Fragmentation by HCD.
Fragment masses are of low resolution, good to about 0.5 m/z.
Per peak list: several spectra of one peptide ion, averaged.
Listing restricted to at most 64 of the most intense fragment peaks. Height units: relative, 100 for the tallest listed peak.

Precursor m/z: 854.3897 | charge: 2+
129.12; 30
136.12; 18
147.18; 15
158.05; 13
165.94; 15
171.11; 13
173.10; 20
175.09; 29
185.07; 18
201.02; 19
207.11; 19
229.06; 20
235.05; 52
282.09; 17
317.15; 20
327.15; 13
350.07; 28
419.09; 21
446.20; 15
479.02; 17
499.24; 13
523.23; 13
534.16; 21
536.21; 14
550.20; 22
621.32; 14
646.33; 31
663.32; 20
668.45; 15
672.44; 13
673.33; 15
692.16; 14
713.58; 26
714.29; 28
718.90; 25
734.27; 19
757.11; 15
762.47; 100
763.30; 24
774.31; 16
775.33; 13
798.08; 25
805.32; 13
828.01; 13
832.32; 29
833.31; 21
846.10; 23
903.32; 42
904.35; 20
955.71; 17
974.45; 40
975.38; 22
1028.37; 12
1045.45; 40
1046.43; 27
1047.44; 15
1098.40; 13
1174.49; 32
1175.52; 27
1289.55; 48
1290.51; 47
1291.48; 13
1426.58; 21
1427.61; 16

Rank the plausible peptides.
1. [Acetyl]-AAPHDEAAAWAEEAAR 99%

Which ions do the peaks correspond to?
y(1)-NH3+ = 158.05, y(1)+ = 175.09, b(2)+ = 185.07, y(2)-NH3+ = 229.06, b(3)+ = 282.09, y(3)+ = 317.15, b(4)+ = 419.09, y(4)+ = 446.20, y(10)++ = 523.23, b(5)+ = 534.16, y(6)+ = 646.33, b(6)+ = 663.32, b(7)+ = 734.27, y(14)++ = 762.47, y(15)++ = 798.08, b(8)+ = 805.32, y(7)+ = 832.32, y(8)+ = 903.32, y(8)+ M+1 = 904.35, y(9)+ = 974.45, y(9)+ M+1 = 975.38, y(10)+ = 1045.45, y(10)+ M+1 = 1046.43, y(11)+ = 1174.49, y(11)+ M+1 = 1175.52, y(12)+ = 1289.55, y(12)+ M+1 = 1290.51, y(13)+ = 1426.58, y(13)+ M+1 = 1427.61

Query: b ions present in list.
b2, b3, b4, b5, b6, b7 and b8.

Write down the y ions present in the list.
y1, y3, y4, y6, y7, y8, y9, y10, y11, y12, y13, y14 and y15.

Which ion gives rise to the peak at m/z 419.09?
The identity of the m/z 419.09 peak is b(4)+: the first 4 residues (AAPH), charge 1+.

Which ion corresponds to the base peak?
Peak m/z 762.47 -> y(14)++: the last 14 residues (PHDEAAAWAEEAAR), charge 2+.